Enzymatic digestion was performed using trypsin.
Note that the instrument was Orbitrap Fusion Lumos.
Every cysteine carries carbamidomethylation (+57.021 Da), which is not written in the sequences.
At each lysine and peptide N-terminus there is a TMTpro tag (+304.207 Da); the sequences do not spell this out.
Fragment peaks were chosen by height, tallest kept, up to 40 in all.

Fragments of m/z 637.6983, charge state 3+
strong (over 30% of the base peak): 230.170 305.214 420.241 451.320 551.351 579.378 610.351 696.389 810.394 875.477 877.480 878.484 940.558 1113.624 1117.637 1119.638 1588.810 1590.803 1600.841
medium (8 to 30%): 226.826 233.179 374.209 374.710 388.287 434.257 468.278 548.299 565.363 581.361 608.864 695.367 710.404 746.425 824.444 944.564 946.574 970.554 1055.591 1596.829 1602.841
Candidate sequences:
1. DQFN[+0.9840]SMKK, probability 0.99
Modifications: deamidation on N4; Formula: C66[13C]21H142N14[15N]6O24S; Precursor mass error: -1.2 ppm; Cleavages seen: 5 of 7; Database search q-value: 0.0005; Stretches of unproven order: S5-K7
Peak identities: 305.214 -> cleaved tag, 420.241 -> b1, 451.320 -> y1, 548.299 -> b2, 551.351 -> y4++, 608.864 -> y5++, 695.367 -> b3, 746.425 -> y7++, 810.394 -> b4